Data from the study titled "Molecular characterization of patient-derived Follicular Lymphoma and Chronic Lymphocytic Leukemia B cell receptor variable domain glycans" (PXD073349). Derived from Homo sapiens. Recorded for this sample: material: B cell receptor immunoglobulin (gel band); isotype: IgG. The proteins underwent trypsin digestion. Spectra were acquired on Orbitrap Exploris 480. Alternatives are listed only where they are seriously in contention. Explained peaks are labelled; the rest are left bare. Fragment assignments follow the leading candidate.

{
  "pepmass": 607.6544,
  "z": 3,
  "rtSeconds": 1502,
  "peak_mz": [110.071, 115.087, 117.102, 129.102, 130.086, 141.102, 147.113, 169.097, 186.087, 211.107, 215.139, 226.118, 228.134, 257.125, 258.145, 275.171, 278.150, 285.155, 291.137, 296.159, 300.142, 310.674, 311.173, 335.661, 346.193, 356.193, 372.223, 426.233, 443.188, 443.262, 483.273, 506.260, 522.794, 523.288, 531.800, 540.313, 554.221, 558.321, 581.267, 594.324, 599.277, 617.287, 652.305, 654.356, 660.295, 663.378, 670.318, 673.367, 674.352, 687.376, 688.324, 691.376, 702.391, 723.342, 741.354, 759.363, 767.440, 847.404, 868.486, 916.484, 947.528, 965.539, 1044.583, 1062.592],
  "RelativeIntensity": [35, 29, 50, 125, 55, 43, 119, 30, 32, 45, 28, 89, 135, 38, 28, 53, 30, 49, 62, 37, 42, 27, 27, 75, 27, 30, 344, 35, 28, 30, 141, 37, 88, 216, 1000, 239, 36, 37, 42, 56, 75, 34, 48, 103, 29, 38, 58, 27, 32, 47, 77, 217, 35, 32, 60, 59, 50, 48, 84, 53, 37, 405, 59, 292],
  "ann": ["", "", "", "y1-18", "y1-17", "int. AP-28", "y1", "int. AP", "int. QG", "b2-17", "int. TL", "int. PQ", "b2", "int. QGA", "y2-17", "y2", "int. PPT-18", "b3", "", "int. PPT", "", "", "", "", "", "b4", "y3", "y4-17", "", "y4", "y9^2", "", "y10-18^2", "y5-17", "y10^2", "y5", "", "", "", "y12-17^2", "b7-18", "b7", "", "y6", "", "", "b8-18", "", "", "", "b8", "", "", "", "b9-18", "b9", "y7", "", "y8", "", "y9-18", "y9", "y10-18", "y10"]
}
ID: VQGASSSAAPPTLNPAPQK
Confidence: confident, 99%
Other contenders: none in contention
Modified residues: none | Formula: C78H129N23O27 | Theoretical neutral mass: 1819.9428 Da | Precursor mass error: -0.8 ppm | Intensity explained: 80% | Cleavages seen: 15 of 18 | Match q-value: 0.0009 | Protein's organism: Homo sapiens | Measured neutral mass: 1819.941 Da | Stretches of unproven order: V1-Q2